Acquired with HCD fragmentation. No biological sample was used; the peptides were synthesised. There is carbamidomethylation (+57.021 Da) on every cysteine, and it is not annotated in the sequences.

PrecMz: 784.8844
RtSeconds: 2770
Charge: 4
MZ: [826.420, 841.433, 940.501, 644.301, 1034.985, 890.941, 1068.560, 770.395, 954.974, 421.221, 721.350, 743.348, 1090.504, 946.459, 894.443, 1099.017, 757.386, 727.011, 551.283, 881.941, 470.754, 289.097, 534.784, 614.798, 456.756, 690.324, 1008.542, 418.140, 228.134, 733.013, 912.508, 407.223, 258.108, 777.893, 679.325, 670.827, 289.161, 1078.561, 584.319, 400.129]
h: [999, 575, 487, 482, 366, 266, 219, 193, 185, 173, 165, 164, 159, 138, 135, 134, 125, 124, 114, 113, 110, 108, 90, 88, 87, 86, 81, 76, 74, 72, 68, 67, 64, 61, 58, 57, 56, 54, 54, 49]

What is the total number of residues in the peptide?
27 residues in total.

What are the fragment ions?
289.161	y2 +NR
644.301	y5 +PEE
757.386	y6 +I
894.443	y7 +H
1078.561	y9 +AL
670.827	y11++ +MM
721.350	y12++ +T
777.893	y13++ +L
826.420	y14++ +P
551.283	y14+++
890.941	y15++ +E
954.974	y16++ +Q
1034.985	y17++ +C
690.324	y17+++
1099.017	y18++ +Q
733.013	y18+++
258.108	b3 +AGE
584.319	b6 +RLG
770.395	b7 +W
841.433	b8 +A
421.221	b8++
940.501	b9 +V
470.754	b9++
1068.560	b10 +Q
534.784	b10++
614.798	b11++ +C
743.348	b13++ +QE
881.941	y15-H2O++
946.459	y16-NH3++
1090.504	y18-NH3++
912.508	a9
228.134	internal VQ
289.097	internal QC
400.129	internal CQE-H2O
418.140	internal CQE

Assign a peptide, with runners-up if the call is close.
AGERLGWAVQCQEPLTMMALHIPEENR
Posterior probability: 0.99

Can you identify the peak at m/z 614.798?
m/z 614.798 corresponds to b11++, i.e. the first 11 residues (AGERLGWAVQC), charge 2+.

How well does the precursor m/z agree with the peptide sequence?
Error +1.0 ppm vs. calculated m/z 784.8836.

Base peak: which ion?
Peak m/z 826.420 -> y14++: the last 14 residues (PLTMMALHIPEENR), charge 2+.

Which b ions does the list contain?
b3, b6, b7, b8, b9, b10, b11 and b13.